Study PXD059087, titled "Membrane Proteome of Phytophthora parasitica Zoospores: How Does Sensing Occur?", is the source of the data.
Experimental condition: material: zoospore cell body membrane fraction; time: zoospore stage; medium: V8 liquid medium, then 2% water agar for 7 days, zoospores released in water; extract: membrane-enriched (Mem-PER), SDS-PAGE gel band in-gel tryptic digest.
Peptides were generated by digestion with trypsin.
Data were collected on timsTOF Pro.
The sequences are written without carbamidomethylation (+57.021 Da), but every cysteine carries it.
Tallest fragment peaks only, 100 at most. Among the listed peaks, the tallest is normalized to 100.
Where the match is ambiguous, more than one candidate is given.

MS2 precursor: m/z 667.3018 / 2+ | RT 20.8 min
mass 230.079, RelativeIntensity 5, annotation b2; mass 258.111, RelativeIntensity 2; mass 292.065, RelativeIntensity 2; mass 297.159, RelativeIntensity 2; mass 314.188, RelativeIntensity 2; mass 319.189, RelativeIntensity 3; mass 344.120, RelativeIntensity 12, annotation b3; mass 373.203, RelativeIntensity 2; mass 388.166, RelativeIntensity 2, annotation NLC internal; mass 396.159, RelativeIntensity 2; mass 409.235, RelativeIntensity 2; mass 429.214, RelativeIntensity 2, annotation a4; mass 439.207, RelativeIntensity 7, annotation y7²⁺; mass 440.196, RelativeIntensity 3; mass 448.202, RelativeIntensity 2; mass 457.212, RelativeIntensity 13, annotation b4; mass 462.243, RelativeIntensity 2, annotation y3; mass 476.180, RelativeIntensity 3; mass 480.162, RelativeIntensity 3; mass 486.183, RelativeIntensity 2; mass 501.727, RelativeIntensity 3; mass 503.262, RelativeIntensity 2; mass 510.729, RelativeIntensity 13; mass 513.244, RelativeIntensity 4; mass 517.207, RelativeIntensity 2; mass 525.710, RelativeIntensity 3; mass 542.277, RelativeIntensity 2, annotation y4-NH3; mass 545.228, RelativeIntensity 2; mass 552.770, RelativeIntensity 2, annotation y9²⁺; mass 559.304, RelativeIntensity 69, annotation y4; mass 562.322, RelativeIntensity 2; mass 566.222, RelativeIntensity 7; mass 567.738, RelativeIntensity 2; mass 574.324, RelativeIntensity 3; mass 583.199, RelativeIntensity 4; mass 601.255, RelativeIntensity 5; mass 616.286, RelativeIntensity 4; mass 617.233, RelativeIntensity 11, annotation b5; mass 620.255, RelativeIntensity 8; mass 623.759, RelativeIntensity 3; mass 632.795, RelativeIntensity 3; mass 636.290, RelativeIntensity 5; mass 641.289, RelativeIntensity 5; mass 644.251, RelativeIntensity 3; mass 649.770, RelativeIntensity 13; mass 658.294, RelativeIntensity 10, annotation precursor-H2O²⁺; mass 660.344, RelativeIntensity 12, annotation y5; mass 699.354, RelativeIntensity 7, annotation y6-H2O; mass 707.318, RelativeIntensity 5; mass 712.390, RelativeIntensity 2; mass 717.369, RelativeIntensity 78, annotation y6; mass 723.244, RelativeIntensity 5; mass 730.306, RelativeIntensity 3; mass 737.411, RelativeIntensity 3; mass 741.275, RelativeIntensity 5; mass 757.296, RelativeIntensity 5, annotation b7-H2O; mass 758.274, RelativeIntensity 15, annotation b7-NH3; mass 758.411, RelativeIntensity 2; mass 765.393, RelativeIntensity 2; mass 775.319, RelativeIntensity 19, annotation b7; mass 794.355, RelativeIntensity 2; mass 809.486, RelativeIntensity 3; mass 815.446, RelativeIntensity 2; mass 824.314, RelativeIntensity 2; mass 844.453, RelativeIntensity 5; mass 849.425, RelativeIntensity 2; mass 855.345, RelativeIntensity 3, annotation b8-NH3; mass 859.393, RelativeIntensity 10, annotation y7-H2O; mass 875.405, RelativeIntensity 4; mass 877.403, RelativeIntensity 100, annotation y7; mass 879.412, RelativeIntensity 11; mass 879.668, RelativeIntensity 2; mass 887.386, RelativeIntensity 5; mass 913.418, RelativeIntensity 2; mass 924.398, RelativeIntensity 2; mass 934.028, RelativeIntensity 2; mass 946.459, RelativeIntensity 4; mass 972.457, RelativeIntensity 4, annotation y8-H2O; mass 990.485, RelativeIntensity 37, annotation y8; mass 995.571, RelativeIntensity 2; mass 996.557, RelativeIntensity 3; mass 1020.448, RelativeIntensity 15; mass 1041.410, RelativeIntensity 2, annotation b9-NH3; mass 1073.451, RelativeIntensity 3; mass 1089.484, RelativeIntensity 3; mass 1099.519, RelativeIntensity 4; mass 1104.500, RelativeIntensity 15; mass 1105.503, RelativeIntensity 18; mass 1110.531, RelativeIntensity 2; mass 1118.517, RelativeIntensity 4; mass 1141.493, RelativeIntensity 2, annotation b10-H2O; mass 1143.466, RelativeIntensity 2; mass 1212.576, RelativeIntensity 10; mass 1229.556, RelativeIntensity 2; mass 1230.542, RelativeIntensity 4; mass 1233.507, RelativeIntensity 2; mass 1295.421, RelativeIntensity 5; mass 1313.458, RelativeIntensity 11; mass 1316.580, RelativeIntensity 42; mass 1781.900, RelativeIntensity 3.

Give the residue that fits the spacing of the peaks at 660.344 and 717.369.
The distance between the peaks is 57.025, which fits the residue mass of glycine (G), 57.021.

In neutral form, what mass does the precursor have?
Subtract 1.00728 from the m/z and multiply the result by 2: 1332.589 Da.

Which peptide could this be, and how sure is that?
  NDNLCGTPWTR	0.99

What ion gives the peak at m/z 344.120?
m/z 344.120 = b3; the first 3 residues (NDN), charge 1+.